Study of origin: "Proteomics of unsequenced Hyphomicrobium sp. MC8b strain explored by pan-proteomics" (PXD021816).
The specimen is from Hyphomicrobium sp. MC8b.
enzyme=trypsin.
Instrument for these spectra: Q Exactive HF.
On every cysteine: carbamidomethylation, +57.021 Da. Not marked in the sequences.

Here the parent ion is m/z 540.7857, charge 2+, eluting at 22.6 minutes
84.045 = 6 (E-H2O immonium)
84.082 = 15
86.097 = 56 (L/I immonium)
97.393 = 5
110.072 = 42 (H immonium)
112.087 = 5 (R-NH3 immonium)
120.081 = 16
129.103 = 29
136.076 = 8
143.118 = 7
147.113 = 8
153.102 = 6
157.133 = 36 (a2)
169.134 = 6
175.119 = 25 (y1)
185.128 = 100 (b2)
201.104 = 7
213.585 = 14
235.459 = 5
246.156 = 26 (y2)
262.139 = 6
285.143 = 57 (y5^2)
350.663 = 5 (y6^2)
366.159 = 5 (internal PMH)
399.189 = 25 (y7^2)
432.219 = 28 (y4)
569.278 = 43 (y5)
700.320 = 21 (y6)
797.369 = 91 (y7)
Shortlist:
  IAVPMHGEAR (confidence 50%)
  LAVPMHGEAR (confidence 50%)
The I/L forms fit the peaks equally well.
Neutral mass: 1079.557 Da